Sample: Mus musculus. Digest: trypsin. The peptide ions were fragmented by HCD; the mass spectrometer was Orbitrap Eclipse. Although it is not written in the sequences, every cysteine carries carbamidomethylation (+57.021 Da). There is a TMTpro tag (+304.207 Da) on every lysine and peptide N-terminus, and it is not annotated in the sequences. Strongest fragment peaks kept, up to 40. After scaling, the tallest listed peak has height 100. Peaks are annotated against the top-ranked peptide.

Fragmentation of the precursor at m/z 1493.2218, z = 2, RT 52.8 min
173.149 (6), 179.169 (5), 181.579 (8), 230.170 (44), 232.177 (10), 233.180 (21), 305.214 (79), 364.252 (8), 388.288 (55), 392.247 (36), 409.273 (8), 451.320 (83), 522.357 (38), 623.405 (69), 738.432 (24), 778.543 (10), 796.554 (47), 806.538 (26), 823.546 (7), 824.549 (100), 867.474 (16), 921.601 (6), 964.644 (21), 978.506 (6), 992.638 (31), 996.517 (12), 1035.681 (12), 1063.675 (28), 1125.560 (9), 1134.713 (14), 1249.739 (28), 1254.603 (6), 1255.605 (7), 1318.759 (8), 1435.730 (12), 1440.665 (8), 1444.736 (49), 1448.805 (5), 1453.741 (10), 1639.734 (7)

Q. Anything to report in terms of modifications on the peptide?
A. Yes (phosphorylation on S8).

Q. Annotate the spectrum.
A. {"b2": 824.549, "y1": 451.320, "intact tag": 305.214, "y3": 623.405, "a2": 796.554, "y2": 522.357, "b1": 392.247, "b4": 992.638, "b7": 1249.739, "b5": 1063.675, "b2-H2O": 806.538, "y4": 738.432, "a4": 964.644, "y5": 867.474, "b6": 1134.713, "y6": 996.517, "a5": 1035.681, "y7": 1125.560, "y10": 1440.665, "b8-H3PO4": 1318.759, "a1": 364.252, "y8 iso1": 1255.605, "y8": 1254.603, "y6-H2O": 978.506, "b3": 921.601}

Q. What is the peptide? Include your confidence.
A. SKPAAADS(ph)EGEEEEEDTAK
Conf.: 0.99